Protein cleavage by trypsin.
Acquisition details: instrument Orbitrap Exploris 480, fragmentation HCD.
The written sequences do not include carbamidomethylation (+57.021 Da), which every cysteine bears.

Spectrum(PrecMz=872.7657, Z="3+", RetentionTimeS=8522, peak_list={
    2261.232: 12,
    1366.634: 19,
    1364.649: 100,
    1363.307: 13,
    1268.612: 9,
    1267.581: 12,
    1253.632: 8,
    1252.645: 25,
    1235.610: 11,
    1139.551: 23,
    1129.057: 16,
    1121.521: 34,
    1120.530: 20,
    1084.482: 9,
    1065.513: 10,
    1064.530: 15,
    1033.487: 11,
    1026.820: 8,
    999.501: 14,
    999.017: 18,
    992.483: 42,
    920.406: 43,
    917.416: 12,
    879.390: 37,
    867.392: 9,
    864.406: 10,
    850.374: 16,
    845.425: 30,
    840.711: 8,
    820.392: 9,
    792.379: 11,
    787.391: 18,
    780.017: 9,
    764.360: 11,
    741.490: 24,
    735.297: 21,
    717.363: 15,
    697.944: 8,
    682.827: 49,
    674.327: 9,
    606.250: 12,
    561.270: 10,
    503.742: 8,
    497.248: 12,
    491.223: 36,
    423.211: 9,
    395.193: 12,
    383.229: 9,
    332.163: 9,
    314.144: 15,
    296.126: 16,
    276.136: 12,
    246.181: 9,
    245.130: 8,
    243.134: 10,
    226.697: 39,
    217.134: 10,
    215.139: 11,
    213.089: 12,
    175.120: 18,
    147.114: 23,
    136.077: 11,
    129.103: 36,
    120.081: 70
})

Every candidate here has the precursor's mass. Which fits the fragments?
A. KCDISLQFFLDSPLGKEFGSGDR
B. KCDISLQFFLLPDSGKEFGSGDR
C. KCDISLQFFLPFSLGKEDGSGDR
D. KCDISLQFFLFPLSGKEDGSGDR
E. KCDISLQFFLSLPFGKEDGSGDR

Option: C; peptide: KCDISLQFFLPFSLGKEDGSGDR.

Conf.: 99%
Explained peaks:
120.081 → imm(F)
175.120 → y1
217.134 → internal-PF-CO
245.130 → internal-PF
276.136 → internal-QF
332.163 → internal-PFS
423.211 → b7++
491.223 → y5
561.270 → b9-H2O++
606.250 → y6
682.827 → y13++
717.363 → b6
735.297 → y7
845.425 → b7
920.406 → y9
992.483 → b8
1033.487 → y10
1120.530 → y11
1139.551 → b9
1235.610 → b10-NH3
1252.645 → b10
1267.581 → y12
1364.649 → y13